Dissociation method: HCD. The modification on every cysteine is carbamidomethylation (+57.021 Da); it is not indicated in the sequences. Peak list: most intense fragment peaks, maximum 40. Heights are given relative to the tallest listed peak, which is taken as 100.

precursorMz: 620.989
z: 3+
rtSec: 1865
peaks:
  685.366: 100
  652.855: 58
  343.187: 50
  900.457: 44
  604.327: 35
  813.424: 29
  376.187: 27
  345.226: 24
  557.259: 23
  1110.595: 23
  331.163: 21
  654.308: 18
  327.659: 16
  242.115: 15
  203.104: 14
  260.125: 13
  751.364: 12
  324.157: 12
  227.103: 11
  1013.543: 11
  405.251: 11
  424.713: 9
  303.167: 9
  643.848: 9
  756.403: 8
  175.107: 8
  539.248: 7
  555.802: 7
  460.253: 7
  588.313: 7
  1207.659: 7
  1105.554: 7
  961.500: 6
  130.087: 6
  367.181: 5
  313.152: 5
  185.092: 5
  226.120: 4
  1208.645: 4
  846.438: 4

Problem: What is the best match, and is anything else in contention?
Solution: TTGAPEPPPLSGAPQDGIR (0.99)

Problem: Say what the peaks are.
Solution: 685.366 y6; 652.855 y13^2+; 343.187 y6^2+; 900.457 y9; 604.327 y12^2+; 813.424 y8; 345.226 y3; 557.259 b6; 1110.595 y11; 331.163 b4; 654.308 b7; 242.115 b3-H2O; 203.104 b2; 260.125 b3; 751.364 b8; 324.157 int PEP; 227.103 int PE; 1013.543 y10; 405.251 int PPPL; 303.167 a4; 643.848 y13-H2O^2+; 756.403 y7; 175.107 a2; 539.248 b6-H2O; 555.802 y11^2+; 460.253 y4; 588.313 y5; 1207.659 y12; 1105.554 b12; 961.500 b10; 313.152 b4-H2O; 185.092 b2-H2O; 226.120 int PQ